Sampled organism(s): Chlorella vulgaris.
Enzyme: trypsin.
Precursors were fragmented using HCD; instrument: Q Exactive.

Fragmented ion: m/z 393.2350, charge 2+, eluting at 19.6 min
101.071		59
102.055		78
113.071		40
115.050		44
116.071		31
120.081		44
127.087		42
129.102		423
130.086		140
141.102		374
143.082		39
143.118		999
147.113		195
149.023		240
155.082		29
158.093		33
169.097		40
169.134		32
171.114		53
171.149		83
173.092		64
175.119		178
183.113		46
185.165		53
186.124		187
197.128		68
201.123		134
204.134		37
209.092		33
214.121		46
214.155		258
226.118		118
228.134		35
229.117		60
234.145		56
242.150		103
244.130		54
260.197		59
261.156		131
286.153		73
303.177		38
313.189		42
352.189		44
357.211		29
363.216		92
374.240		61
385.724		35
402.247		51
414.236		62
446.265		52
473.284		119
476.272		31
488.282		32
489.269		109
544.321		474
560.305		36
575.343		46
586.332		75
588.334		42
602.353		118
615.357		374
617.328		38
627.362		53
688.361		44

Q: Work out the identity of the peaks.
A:
101.071,Q immonium
143.082,internal AA
143.118,a1
158.093,y1-NH3
171.114,b1
175.119,y1
214.121,internal AAA
214.155,a2
228.134,internal VQ
242.150,b2
286.153,y2-NH3
303.177,y2
313.189,b3
402.247,y3
473.284,y4
544.321,y5
615.357,y6

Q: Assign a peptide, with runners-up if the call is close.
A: [+57.0215]-LAAAVQR - probable

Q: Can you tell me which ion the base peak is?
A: The peak at m/z 143.118 belongs to a1, i.e. the first residue (L), charge 1+, minus CO.

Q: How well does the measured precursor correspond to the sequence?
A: Using the theoretical m/z of 393.2350, one obtains an error of -0.1 ppm.